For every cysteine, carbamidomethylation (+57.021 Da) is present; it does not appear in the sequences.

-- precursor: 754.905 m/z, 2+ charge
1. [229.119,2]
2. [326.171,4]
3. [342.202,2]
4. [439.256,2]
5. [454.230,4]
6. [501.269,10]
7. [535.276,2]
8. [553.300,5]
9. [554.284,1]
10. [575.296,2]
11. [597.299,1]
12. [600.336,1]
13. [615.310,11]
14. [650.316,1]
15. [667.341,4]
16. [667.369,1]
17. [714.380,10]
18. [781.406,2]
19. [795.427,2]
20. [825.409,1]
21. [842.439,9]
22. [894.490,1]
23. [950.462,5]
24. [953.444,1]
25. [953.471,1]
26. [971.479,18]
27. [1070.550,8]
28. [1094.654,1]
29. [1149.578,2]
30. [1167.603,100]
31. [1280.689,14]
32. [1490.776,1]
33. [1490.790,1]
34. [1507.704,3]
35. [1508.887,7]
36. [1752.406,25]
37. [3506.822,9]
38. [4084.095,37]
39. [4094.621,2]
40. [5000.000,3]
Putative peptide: LDIPVEQVNPADAK 99%
Molecular formula: C66H109N17O23; Calculated monoisotopic mass: 1507.7882 Da; Intensity explained: 67%; Bond coverage: 8 of 13; Order not fixed by the main ion series: L1-D2, P10-K14
Fragment annotation:
1. [229.119,2] = b2
2. [326.171,4] = int DIP
3. [342.202,2] = b3
4. [439.256,2] = b4
5. [454.230,4] = int PVEQ
6. [501.269,10] = y5
7. [535.276,2] = unassigned
8. [553.300,5] = int PVEQV
9. [554.284,1] = unassigned
10. [575.296,2] = y11-H2O^2+
11. [597.299,1] = y6-H2O
12. [600.336,1] = unassigned
13. [615.310,11] = y6
14. [650.316,1] = unassigned
15. [667.341,4] = int PVEQVN
16. [667.369,1] = b6
17. [714.380,10] = y7
18. [781.406,2] = unassigned
19. [795.427,2] = b7
20. [825.409,1] = y8-NH3
21. [842.439,9] = y8
22. [894.490,1] = b8
23. [950.462,5] = unassigned
24. [953.444,1] = unassigned
25. [953.471,1] = y9-H2O
26. [971.479,18] = y9
27. [1070.550,8] = y10
28. [1094.654,1] = unassigned
29. [1149.578,2] = unassigned
30. [1167.603,100] = y11
31. [1280.689,14] = y12
32. [1490.776,1] = unassigned
33. [1490.790,1] = unassigned
34. [1507.704,3] = unassigned
35. [1508.887,7] = unassigned
36. [1752.406,25] = unassigned
37. [3506.822,9] = unassigned
38. [4084.095,37] = unassigned
39. [4094.621,2] = unassigned
40. [5000.000,3] = unassigned

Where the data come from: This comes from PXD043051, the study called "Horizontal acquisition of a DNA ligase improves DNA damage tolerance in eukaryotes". The biological material was derived from Adineta vaga. Proteolysis: trypsin. Mass spectrometer used: timsTOF Pro.